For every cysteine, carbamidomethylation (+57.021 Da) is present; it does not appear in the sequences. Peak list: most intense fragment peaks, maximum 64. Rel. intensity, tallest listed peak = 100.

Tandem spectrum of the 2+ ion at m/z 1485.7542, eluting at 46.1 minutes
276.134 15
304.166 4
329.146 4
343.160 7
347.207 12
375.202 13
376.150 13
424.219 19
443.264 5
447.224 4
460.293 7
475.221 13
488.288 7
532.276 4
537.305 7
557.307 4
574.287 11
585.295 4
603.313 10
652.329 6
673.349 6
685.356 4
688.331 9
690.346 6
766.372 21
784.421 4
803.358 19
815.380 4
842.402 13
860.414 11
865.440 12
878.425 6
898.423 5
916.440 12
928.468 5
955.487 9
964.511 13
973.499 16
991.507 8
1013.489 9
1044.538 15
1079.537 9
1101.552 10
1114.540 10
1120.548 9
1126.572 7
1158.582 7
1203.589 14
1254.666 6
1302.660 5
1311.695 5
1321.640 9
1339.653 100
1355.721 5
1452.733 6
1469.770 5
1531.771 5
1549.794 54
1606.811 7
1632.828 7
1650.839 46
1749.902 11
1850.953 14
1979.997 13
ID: AGFVLDSSTLETVTPIPYDVVNDLKGGY [99%]
Mods: none
Matched intensity: 75%
Cleavages seen: 20 of 27
Measured neutral mass: 2969.494 Da
Residues whose order the peaks leave open: A1-F3, S8-T9, P17-Y18, K25-Y28
Peak annotations: 276.134 b3, 304.166 internal GFV, 329.146 internal VND, 343.160 internal NDL, 347.207 a4, 375.202 b4, 376.150 internal PYD, 424.219 y4, 460.293 a5, 475.221 internal PYDV, 488.288 b5, 537.305 y5, 574.287 internal PYDVV, 603.313 b6, 652.329 y6, 685.356 internal PIPYDV, 688.331 internal PYDVVN, 690.346 b7, 766.372 y7, 860.414 b9-H2O, 865.440 y8, 878.425 b9, 964.511 y9, 973.499 b10-H2O, 991.507 b10, 1079.537 y10, 1120.548 b11, 1203.589 b12-H2O, 1302.660 b13-H2O, 1321.640 y12-H2O, 1339.653 y12, 1452.733 y13, 1531.771 y14-H2O, 1549.794 y14, 1632.828 y15-H2O, 1650.839 y15, 1749.902 y16, 1850.953 y17, 1979.997 y18

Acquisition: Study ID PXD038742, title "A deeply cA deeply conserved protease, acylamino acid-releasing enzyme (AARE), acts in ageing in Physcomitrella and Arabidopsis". The study examines the role of acylamino acid-releasing enzymes (AARE), proteases acting on oxidized proteins, in plant ageing in the moss Physcomitrella and in Arabidopsis. Proteomics here covers immunoprecipitations of Citrine-tagged PpAARE isoforms from Physcomitrella protonema to identify the tagged protein and its interaction partners, including other AARE isoforms. Recorded for this sample: organism: Physcomitrella patens. Peptides were generated by digestion with trypsin. The measurements were made on Q Exactive.